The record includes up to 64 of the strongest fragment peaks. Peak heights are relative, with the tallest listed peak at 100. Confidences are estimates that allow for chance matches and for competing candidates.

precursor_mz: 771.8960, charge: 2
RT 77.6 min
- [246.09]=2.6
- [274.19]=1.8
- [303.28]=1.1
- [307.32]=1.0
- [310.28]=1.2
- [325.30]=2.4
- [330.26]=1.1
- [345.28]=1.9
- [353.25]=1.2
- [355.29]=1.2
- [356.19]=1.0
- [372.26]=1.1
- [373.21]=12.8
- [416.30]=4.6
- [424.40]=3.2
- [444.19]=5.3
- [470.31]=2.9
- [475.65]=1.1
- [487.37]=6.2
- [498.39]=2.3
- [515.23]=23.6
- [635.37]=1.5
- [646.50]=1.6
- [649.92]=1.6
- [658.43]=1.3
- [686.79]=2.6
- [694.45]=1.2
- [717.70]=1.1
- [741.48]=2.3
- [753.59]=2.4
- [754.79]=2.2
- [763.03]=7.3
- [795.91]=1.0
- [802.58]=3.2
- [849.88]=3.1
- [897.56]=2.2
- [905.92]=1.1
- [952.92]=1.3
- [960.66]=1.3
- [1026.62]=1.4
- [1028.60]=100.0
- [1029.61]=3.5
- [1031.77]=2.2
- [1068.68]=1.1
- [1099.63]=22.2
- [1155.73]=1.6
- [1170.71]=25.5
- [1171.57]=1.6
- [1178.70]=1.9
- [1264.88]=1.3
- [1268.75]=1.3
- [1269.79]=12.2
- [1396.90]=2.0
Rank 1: C[Carbamidomethyl]LVAAPEGVEELQK
Estimated probability: 0.99
Mods: carbamidomethylation on C1
Theoretical neutral mass: 1541.7759 Da
Cleavages seen: 9 of 13
Specificity: one end was not made by the enzyme
Order not shown by the fragments: C1-L2, P6-E7, G8-V9, E11-L12
Peak labels:
a2	246.09
b3	373.21
a4	416.30
b4	444.19
a5	487.37
b5-NH3	498.39
b5	515.23
b7	741.48
parent-H2O++	763.03
y7	802.58
b9	897.56
b10	1026.62
y9	1028.60
y9 isotope	1029.61
y10	1099.63
y11	1170.71
y11 isotope	1171.57
b12	1268.75
y12	1269.79
b13	1396.90

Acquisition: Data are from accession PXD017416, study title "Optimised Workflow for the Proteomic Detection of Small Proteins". The sample comes from Bacillus subtilis subsp. subtilis str. 168. Conditions of this sample: strain: 168 trp+; material: cells; extract: trypsin digest; method: LTQ Orbitrap Elite, CID. Proteins were digested with trypsin. Fragmentation | CID. Fragment masses are of low resolution, good to about 0.5 m/z.